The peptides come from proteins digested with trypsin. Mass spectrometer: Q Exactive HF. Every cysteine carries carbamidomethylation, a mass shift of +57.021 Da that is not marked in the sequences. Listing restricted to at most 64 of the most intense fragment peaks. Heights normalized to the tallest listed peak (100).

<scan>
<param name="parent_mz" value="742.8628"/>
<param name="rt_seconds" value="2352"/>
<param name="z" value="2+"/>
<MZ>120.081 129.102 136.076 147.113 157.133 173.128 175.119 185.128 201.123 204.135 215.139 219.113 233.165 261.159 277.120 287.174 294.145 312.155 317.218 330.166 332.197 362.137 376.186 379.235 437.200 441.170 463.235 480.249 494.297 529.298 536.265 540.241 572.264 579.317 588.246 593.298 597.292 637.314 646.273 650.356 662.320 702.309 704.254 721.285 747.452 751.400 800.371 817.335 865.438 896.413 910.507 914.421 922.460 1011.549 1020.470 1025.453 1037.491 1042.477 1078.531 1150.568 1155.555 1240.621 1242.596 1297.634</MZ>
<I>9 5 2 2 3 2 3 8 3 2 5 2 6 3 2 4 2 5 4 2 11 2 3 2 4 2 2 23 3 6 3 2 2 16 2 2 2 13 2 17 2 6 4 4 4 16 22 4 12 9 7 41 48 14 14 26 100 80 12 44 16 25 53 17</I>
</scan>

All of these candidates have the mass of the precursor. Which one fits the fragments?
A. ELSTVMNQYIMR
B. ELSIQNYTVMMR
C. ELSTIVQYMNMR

B, i.e. ELSIQNYTVMMR. Count the b and y ions that match: 4 for A, 10 for B and 4 for C.

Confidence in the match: 99%
Explained peaks: 136.076 (immonium Y), 175.119 (y1+), 215.139 (a2+), 312.155 (b3-H2O+), 330.166 (b3+), 437.200 (y3+), 536.265 (y4+), 637.314 (y5+), 800.371 (y6+), 896.413 (y7-H2O+), 914.421 (y7+), 1025.453 (y8-NH3+), 1042.477 (y8+), 1155.555 (y9+), 1242.596 (y10+)